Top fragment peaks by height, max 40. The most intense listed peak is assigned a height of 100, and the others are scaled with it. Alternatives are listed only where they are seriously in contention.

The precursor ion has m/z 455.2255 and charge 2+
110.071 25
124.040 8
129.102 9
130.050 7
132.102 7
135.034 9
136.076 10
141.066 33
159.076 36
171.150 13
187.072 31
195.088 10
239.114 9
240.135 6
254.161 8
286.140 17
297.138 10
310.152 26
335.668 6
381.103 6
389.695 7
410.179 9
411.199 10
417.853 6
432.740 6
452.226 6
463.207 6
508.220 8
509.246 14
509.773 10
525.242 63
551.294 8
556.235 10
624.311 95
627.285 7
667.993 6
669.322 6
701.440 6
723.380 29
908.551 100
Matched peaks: 310.152 = y3 +HGP | 411.199 = y4 +T | 525.242 = y5 +N | 624.311 = y6 +V | 723.380 = y7 +V | 187.072 = b2 +GE | 286.140 = b3 +V | 508.220 = y5-NH3 | 159.076 = a2 | 195.088 = internal HG | 239.114 = internal TH | 410.179 = internal NTHG | 452.226 = internal VNTH | 110.071 = imm H
First choice: GEVVNTHGP
Confidence in the match: confident, 99%
Monoisotopic mass: 908.4352 Da
Precursor error: +1.4 ppm
Bonds covered: 5 of 8
Protein: Glycylpeptide N-tetradecanoyltransferase 1 (NMT1, P30419)
Species: Homo sapiens
Measured neutral mass: 908.436 Da
Residues the ladder does not order: G1-E2, H7-P9

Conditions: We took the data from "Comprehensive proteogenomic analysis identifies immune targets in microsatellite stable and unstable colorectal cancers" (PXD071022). The sample originates from Homo sapiens. Sample conditions: material: primary tumor tissue (colon); clinical group: colorectal adenocarcinoma; extract: HLA class I peptides (W6/32 immunoprecipitation). No enzymatic digestion preceded the measurement of these peptides. MS/MS acquired on Orbitrap Ascend.